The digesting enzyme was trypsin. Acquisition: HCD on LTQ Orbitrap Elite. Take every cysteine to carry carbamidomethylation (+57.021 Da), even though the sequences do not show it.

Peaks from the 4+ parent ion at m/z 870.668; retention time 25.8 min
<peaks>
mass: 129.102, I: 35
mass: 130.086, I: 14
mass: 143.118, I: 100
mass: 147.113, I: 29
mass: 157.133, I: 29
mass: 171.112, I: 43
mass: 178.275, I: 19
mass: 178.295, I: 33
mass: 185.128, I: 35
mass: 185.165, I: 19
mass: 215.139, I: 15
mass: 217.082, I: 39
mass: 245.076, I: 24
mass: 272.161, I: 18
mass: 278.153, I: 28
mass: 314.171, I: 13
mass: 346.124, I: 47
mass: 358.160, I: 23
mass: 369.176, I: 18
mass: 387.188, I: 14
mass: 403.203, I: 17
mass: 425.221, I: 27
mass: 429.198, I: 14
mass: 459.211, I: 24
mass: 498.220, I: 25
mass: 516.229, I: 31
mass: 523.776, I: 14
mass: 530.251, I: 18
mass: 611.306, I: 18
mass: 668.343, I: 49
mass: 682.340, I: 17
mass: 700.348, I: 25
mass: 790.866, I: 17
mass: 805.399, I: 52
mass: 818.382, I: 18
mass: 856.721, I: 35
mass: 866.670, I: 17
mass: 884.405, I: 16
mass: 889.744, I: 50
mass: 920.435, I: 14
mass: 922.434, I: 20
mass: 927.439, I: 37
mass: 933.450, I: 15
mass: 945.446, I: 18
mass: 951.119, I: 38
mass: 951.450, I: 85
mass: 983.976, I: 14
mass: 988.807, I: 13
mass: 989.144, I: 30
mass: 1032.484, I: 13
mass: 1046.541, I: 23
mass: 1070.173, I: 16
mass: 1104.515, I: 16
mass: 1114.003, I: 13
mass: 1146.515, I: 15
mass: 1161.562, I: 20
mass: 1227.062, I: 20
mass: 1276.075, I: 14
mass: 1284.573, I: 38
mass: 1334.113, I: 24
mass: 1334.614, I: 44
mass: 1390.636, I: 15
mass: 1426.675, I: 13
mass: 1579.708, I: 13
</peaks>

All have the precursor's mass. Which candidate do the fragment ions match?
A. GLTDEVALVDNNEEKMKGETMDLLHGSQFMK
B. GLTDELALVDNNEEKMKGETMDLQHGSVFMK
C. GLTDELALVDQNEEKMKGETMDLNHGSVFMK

GLTDELALVDNNEEKMKGETMDLQHGSVFMK, labeled B.

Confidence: very high, 99%
Peaks accounted for:
y1: 147.113
y2: 278.153
y3: 425.221
y6: 668.343
y7: 805.399
y7++: 403.203
y8: 933.450
y9: 1046.541
y9++: 523.776
y10: 1161.562
y14: 1579.708
y17++: 983.976
y21++: 1227.062
y21+++: 818.382
y22++: 1284.573
y22+++: 856.721
y23++: 1334.113
y23+++: 889.744
y24++: 1390.636
y24+++: 927.439
y25+++: 951.119
y26+++: 988.807
y28+++: 1070.173
b2: 171.112
b3: 272.161
b4: 387.188
b5: 516.229
b7: 700.348
y1-H2O: 129.102
y1-NH3: 130.086
y19-NH3++: 1104.515
y22-NH3++: 1276.075
b4-H2O: 369.176
b5-H2O: 498.220
b6-H2O: 611.306
b7-H2O: 682.340
a2: 143.118
int LA-CO: 157.133
int LA: 185.128
int LT: 215.139
int TD: 217.082
int DE: 245.076
int ELA: 314.171
int TDE: 346.124
int DEL: 358.160
int DELA: 429.198
int LTDE: 459.211
y25+++ iso1: 951.450
y26+++ iso1: 989.144
y23++ iso1: 1334.614